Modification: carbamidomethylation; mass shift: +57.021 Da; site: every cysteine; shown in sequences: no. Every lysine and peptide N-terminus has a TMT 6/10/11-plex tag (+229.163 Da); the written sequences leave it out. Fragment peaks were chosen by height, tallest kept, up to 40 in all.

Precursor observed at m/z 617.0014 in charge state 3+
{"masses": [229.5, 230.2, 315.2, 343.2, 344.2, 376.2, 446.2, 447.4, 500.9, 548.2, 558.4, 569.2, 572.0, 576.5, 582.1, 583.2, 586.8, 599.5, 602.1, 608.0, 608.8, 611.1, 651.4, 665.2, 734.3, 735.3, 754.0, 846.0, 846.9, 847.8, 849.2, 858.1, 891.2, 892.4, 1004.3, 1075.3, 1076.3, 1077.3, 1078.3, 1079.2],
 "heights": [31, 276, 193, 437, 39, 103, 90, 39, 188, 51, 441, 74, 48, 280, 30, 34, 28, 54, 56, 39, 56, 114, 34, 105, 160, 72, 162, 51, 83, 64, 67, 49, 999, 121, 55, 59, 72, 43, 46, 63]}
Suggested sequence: LPCREDDSVTAK (confidence 99%)
Modified residues: only the fixed ones; Molecular formula: C72[13C]8H135N19[15N]2O26S; Theoretical neutral mass: 1847.9817 Da; Mass error: +0.4 ppm; Organism: Mus musculus
Peak identities: 315.2 a1, 343.2 b1, 376.2 y1, 500.9 b6^2+, 548.2 y3, 558.4 b7^2+, 611.1 precursor-H2O^3+, 651.4 b9^2+, 734.3 y5, 735.3 y5 iso1, 754.0 y11^2+, 849.2 y6

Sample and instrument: Origin (species): Mus musculus. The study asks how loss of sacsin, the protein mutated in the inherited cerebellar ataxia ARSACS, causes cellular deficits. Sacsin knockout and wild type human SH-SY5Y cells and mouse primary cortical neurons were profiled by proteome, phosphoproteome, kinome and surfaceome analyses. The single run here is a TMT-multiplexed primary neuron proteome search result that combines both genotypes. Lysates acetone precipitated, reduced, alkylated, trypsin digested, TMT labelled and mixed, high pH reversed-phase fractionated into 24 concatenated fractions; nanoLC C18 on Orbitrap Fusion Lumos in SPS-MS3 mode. enzyme=trypsin. Fragmentation = CID. Low-resolution MS/MS; allow 0.5 m/z on fragment masses.